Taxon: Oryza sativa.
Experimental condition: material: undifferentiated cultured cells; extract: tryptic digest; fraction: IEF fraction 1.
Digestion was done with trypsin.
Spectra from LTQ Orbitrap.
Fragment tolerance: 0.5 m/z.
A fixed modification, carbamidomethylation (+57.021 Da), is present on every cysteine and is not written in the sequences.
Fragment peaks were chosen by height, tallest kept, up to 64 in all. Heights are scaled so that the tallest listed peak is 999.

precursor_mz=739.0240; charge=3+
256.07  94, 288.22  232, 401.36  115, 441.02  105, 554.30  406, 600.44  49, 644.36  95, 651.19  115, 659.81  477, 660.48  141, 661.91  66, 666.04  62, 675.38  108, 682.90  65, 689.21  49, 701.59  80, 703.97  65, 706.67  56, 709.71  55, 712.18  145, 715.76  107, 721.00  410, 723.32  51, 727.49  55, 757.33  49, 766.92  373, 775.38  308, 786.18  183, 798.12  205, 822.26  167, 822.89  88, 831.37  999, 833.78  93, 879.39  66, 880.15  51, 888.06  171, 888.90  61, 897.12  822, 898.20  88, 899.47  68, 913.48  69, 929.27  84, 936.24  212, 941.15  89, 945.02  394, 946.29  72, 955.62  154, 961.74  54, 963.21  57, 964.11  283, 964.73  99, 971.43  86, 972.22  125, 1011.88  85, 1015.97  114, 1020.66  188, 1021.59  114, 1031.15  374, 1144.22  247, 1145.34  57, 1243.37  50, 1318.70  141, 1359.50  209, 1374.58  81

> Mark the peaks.
288.22: y2 +LR, 401.36: y3 +L, 644.36: y5 +NE, 775.38: y6 +M, 1318.70: y11, 659.81: y11(2+), 709.71: y12(2+) +V, 766.92: y13(2+) +D, 831.37: y14(2+) +E, 888.06: y15(2+) +L, 945.02: y16(2+) +N, 1015.97: y18(2+) +AA, 256.07: b3 +[Acetyl]-AAA, 441.02: b5 +AN, 554.30: b6 +L, 798.12: b8 +ED, 897.12: b9 +V, 721.00: b14(2+), 786.18: b15(2+) +M, 964.73: b18(2+) +NEL, 757.33: y6-18, 971.43: y17-18(2+), 955.62: b18-18(2+), 1011.88: b19-18(2+), 898.20: b9+i

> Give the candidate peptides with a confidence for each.
1. [Acetyl]-AAAANLEDVPSMDLMNELLR [almost certain, 99%]

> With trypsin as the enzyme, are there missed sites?
None were missed.

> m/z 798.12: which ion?
m/z 798.12 represents b8, namely the first 8 residues (AAAANLED), charge 1+.